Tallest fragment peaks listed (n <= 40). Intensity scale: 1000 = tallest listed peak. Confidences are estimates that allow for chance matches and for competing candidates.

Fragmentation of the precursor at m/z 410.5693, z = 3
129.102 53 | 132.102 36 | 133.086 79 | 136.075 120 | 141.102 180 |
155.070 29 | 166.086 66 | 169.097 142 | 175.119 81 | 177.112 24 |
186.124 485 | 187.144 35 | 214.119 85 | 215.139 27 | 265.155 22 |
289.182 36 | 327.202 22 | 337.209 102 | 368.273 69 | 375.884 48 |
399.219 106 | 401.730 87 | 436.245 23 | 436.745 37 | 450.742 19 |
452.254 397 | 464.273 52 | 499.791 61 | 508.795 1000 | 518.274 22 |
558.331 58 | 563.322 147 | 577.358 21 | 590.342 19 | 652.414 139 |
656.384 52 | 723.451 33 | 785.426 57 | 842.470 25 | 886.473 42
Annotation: y9^2 at 508.795; a2 at 186.124; y8^2 at 452.254; y6^2 at 337.209; y7^2 at 401.730; b2 at 214.119; y1 at 175.119; y9-18^2 at 499.791; y10^2 at 558.331; y7-17 at 785.426; y6-17 at 656.384; y8-17 at 886.473; internal LT-28 at 187.144; internal LT at 215.139; b3 at 327.202
Match: NVLTESARIAR [0.99]
Mods: none
Chemical formula: C51H92N18O17
Protein match: Glutamine amidotransferase-like class 1 domain-containing protein 3, mitochondrial (GATD3, P0DPI2)
Protein's organism: Homo sapiens
Measured neutral mass: 1228.686 Da
Order taken from the database: S6-A10

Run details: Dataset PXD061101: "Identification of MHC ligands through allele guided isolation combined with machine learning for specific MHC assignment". Biological source: Homo sapiens. Sample details: strain: LP-1; material: cell line MHC class I immunopeptides; extract: 20% acetonitrile C18 elution. Which protease was used? None; the peptides were measured undigested. Setup: Q Exactive, HCD.